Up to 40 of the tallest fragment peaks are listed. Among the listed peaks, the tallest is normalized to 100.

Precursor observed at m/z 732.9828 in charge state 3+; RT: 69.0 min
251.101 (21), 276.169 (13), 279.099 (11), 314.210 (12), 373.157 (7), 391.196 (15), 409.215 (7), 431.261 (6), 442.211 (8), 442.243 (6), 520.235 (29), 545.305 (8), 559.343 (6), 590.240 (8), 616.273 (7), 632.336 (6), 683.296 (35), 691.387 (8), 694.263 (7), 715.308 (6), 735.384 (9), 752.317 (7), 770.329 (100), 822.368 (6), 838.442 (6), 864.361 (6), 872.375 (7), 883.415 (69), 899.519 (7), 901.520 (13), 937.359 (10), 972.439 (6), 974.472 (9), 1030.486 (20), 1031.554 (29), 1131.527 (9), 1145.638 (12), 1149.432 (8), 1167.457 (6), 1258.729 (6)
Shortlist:
* DYTANEGWETFLSYEDTR: 99%
PTMs: none | Chemical formula: C97H133N23O36 | Precursor mass error: -0.8 ppm | Matched intensity: 65% | Bonds covered: 11 of 17 | Order not shown by the fragments: D1-Y2, T3-E6, G7-W8, T17-R18
Fragment annotation: 276.17 [y2] | 391.20 [y3] | 520.24 [y4] | 683.30 [y5] | 770.33 [y6] | 883.42 [y7] | 442.21 [y7++] | 1030.49 [y8] | 1131.53 [y9] | 279.10 [b2] | 694.26 [b6] | 937.36 [b8] | 1167.46 [b10] | 752.32 [y6-H2O] | 715.31 [y11-NH3++] | 1149.43 [b10-H2O] | 251.10 [a2]

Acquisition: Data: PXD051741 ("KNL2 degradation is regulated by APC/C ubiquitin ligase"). Source species: Arabidopsis thaliana. Conditions of this sample: extract: IgG bead affinity purification, in-gel tryptic digest. The protease here was trypsin. Mass spectrometer: maXis.